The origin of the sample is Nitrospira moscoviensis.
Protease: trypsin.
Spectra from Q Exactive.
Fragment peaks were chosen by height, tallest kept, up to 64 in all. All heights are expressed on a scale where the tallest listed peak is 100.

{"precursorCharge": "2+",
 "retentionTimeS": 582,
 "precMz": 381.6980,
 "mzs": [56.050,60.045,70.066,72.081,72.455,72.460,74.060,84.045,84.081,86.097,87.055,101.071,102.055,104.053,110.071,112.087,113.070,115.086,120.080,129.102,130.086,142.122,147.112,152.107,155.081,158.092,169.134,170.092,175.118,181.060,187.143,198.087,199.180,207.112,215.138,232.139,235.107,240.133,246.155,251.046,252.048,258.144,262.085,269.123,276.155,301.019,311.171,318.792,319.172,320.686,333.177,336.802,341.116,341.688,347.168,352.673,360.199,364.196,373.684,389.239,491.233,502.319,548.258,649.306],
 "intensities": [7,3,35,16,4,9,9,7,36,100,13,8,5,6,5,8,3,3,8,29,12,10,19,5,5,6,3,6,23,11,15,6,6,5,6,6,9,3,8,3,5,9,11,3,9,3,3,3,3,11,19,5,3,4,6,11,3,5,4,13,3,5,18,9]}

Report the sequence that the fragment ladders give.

The precursor at m/z 381.6980 with charge 2+ has a neutral mass of 761.381 Da.

y series, reading in from the C-terminus, initial value water plus a proton (19.018):
y1 175.118: +156.100 = R
y2 232.139: +57.021 = G
y3 360.199: +128.060 = Q
y4 491.233: +131.034 = M
y5 548.258: +57.025 = G
y6 649.306: +101.048 = T
Mass difference, last y ion to MH+: 113.08 = L/I

The match is the peptide LTGMQGR. Its calculated mass is 761.385 Da. The mass differences alone cannot distinguish L from I.

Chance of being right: 0.99
Peak assignments:
74.060 Imm-T
84.045 Imm-Q-NH3
86.097 Imm-L/I
101.071 Imm-Q
104.053 Imm-M
112.087 Imm-R-NH3
158.092 y1-NH3
175.118 y1
187.143 a2
215.138 b2
232.139 y2
360.199 y3
491.233 y4
548.258 y5
649.306 y6